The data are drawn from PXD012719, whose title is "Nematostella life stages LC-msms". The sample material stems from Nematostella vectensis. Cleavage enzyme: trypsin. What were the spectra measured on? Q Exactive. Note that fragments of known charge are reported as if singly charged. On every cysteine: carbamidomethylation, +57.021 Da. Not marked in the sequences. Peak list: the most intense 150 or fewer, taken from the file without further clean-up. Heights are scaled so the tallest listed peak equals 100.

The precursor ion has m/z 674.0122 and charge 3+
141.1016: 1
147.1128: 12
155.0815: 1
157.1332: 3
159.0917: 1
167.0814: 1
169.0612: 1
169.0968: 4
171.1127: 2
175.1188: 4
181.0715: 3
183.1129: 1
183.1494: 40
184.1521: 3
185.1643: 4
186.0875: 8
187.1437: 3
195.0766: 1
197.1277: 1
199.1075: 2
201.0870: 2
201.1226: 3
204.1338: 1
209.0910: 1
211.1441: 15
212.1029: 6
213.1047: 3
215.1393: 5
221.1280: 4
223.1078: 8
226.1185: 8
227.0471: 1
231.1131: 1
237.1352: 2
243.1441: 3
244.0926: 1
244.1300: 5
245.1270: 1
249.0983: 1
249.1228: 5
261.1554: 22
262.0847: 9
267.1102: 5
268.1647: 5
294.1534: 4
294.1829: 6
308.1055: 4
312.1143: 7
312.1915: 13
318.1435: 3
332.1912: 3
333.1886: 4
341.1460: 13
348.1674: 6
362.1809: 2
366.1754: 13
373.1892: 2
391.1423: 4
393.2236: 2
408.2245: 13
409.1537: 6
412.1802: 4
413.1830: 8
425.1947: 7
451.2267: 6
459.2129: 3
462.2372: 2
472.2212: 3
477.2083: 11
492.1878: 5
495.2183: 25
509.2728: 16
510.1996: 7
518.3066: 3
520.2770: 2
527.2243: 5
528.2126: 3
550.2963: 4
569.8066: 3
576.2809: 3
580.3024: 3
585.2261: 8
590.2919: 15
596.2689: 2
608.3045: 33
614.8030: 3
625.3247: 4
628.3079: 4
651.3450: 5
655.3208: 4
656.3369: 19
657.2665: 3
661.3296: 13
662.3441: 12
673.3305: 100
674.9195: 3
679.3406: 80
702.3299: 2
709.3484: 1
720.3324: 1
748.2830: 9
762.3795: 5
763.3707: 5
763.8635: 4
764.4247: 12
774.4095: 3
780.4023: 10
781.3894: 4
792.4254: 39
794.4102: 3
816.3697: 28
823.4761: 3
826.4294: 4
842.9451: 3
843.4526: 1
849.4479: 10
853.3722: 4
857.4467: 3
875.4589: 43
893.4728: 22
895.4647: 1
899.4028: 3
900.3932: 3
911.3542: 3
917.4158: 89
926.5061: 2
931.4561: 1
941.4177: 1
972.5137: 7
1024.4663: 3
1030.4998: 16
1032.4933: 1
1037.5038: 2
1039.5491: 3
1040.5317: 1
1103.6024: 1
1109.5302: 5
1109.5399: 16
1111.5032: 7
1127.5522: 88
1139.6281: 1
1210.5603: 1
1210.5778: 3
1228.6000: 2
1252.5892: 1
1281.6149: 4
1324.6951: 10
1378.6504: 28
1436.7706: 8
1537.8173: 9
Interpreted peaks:
147.1128: y1
261.1554: y2
408.2245: y3
509.2728: y4
656.3369: y5
816.3697: y6
917.4158: y7
459.2129: y7++
1030.4998: y8
1127.5522: y9
1228.6000: y10
614.8030: y10++
366.1754: b3
495.2183: b4
608.3045: b5
679.3406: b6
792.4254: b7
893.4728: b8
1103.6024: b10
243.1441: y2-H2O
244.1300: y2-NH3
899.4028: y7-H2O
900.3932: y7-NH3
1109.5399: y9-H2O
1210.5778: y10-H2O
662.3441: y11-H2O++
348.1674: b3-H2O
477.2083: b4-H2O
590.2919: b5-H2O
661.3296: b6-H2O
774.4095: b7-H2O
875.4589: b8-H2O
972.5137: b9-H2O
201.1226: a2
651.3450: a6
764.4247: a7
171.1127: int. TP-CO
183.1494: int. PI-CO
187.1437: int. IT-CO
197.1277: int. IT-H2O
199.1075: int. TP
211.1441: int. PI
215.1393: int. IT
221.1280: int. FT-CO
231.1131: int. FT-H2O
237.1352: int. VH
249.0983: int. HE-H2O
249.1228: int. FT
262.0847: int. TC
267.1102: int. HE
294.1829: int. ITP-H2O
308.1055: int. CF
312.1915: int. ITP
391.1423: int. TCF-H2O
409.1537: int. TCF
451.2267: int. HELA
472.2212: int. PITC
510.1996: int. TCFT
720.3324: int. PITCFT
184.1521: int. PI-CO iso1
Candidate: EVHELAITPITCFTFNK
Match probability: 99%
Elemental formula: C92H142N22O27S
Theoretical neutral mass: 2019.0135 Da
Precursor mass error: +0.6 ppm
Bond coverage: 14 of 16
From protein: Actin-related protein 2/3 complex subunit (NEMVEDRAFT_v1g236117, A7SZA7)
Species: Nematostella vectensis
Precursor neutral mass: 2019.015 Da
Residues whose order the peaks leave open: E1-H3